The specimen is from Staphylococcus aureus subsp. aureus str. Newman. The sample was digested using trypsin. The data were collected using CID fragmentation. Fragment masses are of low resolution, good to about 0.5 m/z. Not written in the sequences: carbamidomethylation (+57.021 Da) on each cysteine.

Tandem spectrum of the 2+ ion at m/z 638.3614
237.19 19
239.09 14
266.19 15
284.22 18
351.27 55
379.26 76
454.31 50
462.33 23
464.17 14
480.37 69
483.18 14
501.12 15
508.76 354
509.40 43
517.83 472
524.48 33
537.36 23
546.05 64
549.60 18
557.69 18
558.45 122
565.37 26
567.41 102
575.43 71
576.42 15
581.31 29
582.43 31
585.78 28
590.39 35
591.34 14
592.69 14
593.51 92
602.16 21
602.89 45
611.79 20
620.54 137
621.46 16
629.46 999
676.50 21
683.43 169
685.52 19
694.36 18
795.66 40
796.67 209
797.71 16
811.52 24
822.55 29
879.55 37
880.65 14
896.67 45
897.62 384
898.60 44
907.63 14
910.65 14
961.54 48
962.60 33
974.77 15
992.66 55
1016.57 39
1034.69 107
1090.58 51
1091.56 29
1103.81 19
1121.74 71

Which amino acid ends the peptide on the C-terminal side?
Lysine, symbol K.

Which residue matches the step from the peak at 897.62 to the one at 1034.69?
The gap is 137.07, which matches histidine (H), residue mass 137.06.

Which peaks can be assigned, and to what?
284.22: y2 | 351.27: a4 | 379.26: b4 | 454.31: y4 | 462.33: b5-18 | 480.37: b5 | 517.83: y9^2 | 558.45: y10-18^2 | 567.41: y10^2 | 575.43: b6-18 | 576.42: b6-18 isotope | 582.43: y5 | 593.51: b6 | 629.46: precursor-18^2 | 676.50: b7-18 | 683.43: y6 | 796.67: y7 | 797.71: y7 isotope | 822.55: b8 | 897.62: y8 | 898.60: y8 isotope | 992.66: b10 | 1016.57: y9-18 | 1034.69: y9 | 1121.74: b11

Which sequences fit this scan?
AAVHTITQGLEK[+8.0142]
Assignment confidence: 99%
Close rivals: none close

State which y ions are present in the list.
y2, y4, y5, y6, y7, y8, y9 and y10.

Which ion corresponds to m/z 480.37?
It is b5 at m/z 480.37: the first 5 residues (AAVHT), charge 1+.

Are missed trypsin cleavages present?
None present.